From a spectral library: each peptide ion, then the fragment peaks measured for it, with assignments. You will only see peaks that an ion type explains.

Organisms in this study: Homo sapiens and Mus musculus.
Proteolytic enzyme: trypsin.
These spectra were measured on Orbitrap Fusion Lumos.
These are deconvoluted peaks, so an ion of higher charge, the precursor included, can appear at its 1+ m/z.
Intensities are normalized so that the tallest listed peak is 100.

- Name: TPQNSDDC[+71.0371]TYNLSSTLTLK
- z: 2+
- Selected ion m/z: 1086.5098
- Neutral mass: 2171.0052
             m/z    интенсивность        отнесение
         171.112               47               a2
         199.108               27               b2
         226.119               30          int(PQ)
         243.108               12          int(QN)
         260.197               45               y2
         278.112               10          int(YN)
         309.161               13            b3-18
         327.166               15               b3
         340.163               20         int(PQN)
         361.246               77               y3
         424.180               11            b4-17
         441.211               15               b4
         474.331               34               y4
         528.243               14               b5
         542.225               23       int(PQNSD)
         575.377               28               y5
         643.276               11               b6
         657.250               17      int(PQNSDD)
         662.411               50               y6
         749.441              100               y7
         758.292               21               b7
         862.529               32               y8
         932.343               17               b8
         976.571               85               y9
        1015.368               12            b9-18
        1121.626               12           y10-18
        1139.628               55              y10
        1240.675               37              y11
        1310.517               36              b11
        1414.708               40              y12
        1511.763               11           y13-18
        1529.752               21              y13
        1644.775               23              y14
        1731.813               38              y15
        1845.873               26              y16
        2053.956               32           y18-17
P(correct): 90%